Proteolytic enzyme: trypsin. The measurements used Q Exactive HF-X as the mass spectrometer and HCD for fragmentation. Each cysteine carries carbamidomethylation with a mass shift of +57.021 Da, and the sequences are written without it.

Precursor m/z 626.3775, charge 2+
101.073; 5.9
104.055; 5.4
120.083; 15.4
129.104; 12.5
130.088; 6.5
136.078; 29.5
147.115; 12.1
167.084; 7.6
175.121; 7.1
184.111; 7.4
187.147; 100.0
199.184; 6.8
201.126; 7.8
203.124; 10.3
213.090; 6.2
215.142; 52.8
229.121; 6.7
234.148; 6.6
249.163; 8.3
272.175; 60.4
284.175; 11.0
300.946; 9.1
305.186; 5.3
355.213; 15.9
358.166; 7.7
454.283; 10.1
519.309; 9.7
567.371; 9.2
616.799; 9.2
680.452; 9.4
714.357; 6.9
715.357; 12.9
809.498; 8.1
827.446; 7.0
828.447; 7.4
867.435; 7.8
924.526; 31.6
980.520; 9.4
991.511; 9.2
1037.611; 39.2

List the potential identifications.
TLLDELLVAHK
ID confidence: 99%

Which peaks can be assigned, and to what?
  129.104 y1-H2O
  130.088 y1-NH3
  147.115 y1
  187.147 a2
  201.126 int LD-CO
  215.142 b2
  229.121 int LD
  284.175 y2
  355.213 y3
  358.166 int LDE
  454.283 y4
  519.309 y9++
  567.371 y5
  680.452 y6
  809.498 y7
  924.526 y8
  1037.611 y9

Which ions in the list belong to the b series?
b2.